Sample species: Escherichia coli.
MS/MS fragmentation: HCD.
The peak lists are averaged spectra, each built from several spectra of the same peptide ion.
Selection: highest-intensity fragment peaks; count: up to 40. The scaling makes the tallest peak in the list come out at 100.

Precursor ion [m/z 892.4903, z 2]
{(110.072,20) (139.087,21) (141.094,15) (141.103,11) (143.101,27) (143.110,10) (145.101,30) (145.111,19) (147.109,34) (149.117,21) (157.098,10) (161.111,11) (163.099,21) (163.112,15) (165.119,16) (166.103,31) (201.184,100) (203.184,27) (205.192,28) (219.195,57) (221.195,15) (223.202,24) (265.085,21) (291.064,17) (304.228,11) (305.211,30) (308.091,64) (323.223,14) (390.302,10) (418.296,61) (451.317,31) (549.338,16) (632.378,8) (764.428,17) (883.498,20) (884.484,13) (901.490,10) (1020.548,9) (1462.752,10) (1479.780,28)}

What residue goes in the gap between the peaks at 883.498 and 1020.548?
The gap amounts to 137.050; the matching residue is histidine (H) at residue mass 137.059.

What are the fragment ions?
451.32 (y1) | 883.50 (y6) | 1020.55 (y7) | 418.30 (b1) | 549.34 (b2) | 764.43 (b4) | 901.49 (b5) | 632.38 (b3-H2O) | 390.30 (a1) | 110.07 (immonium H) | 305.21 (tag ion)

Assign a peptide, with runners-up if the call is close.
{"[iTRAQ8plex]-LMTNHGGGNFK[iTRAQ8plex]": 0.99}

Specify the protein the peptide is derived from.
Histidine--tRNA ligase (hisS, P60906), residues 360 to 370.

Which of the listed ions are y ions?
y1, y6 and y7.

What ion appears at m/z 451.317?
The peak at m/z 451.317 belongs to y1, i.e. the last residue (K), charge 1+.